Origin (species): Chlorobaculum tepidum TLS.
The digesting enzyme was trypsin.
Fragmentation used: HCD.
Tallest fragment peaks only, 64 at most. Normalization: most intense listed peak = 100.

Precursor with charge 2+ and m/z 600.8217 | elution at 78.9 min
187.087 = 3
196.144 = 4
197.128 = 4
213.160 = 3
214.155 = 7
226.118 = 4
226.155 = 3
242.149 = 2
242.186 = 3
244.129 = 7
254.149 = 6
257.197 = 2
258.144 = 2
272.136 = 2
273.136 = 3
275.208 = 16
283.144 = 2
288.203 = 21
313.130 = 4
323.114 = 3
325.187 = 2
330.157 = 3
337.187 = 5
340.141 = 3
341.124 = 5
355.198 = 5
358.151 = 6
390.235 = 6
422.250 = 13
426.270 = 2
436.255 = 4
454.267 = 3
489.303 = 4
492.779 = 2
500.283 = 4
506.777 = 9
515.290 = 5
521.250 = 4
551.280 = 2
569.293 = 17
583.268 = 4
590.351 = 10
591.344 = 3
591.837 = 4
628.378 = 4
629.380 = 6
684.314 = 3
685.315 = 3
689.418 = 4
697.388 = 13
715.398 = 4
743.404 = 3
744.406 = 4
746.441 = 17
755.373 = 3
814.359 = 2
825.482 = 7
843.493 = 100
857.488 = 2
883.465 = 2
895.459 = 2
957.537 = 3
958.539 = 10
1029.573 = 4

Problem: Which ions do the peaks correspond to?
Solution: 275.21 -> y2; 390.24 -> y3; 489.30 -> y4; 590.35 -> y5; 689.42 -> y6; 746.44 -> y7; 843.49 -> y8; 422.25 -> y8^2; 1029.57 -> y9; 515.29 -> y9^2; 358.15 -> b3; 257.20 -> y2-H2O; 825.48 -> y8-H2O; 506.78 -> y9-NH3^2; 340.14 -> b3-H2O; 341.12 -> b3-NH3; 330.16 -> a3; 244.13 -> internal-DK; 254.15 -> internal-PGV; 258.14 -> internal-GVT; 355.20 -> internal-PGVT; 454.27 -> internal-PGVTV; 569.29 -> internal-PGVTVD

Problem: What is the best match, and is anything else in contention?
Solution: GNWPGVTVDKK, probability 99%

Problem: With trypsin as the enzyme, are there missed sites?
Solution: Yes, 1: after K10.